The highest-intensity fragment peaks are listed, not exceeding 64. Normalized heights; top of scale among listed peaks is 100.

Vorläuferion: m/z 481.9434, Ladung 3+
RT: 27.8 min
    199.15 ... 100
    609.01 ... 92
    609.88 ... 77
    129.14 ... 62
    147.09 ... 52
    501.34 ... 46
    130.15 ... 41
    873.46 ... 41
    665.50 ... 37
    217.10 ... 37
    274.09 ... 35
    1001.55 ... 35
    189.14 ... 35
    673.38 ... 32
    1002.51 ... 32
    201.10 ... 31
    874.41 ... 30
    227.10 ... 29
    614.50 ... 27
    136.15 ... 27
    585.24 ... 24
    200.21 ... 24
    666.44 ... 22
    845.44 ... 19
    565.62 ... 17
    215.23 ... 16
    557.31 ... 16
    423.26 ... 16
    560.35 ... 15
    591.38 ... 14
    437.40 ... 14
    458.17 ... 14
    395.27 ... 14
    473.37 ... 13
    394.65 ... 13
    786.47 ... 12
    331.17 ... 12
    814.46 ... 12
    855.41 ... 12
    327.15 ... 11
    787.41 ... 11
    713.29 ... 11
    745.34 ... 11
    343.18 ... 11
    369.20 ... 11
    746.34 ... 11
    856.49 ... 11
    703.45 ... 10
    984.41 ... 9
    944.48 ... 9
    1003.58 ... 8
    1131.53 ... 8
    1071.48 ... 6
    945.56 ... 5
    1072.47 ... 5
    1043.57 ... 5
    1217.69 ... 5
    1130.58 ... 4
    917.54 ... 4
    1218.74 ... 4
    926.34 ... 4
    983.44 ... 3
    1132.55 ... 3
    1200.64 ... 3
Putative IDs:
- IISEGASILRQEK 0.99
Molecular formula: C62H110N18O21; Explained intensity: 44%; Bonds covered: 10 of 12; Neutral mass: 1442.808 Da
Marked peaks: 129.14 y1-H2O, 147.09 y1, 199.15 a2, 227.10 b2, 437.40 y7^2, 501.34 y9^2, 560.35 y4, 565.62 y10^2, 585.24 b11^2, 609.01 y11^2, 673.38 y5, 786.47 y6, 873.46 y7, 944.48 y8, 945.56 y8 iso1, 1001.55 y9, 1130.58 y10, 1200.64 y11-NH3, 1217.69 y11, 1218.74 y11 iso1

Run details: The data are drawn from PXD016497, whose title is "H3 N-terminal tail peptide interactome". Biological source: Xenopus laevis. Streptavidin beads carrying biotinylated H3.3 tail peptides incubated with interphase or mitotic egg extracts, washed, on-bead trypsin/LysC digestion, C18 StageTip desalting; RSLCnano nanoLC coupled to an Orbitrap Fusion Tribrid; Sequest HF search (Proteome Discoverer). Experimental condition: material: egg extract; extract: biotinylated H3.3 N-terminal tail peptide pull-down, streptavidin beads. Protease used: trypsin. Ion dissociation was performed by HCD. Fragment tolerance: 0.5 m/z.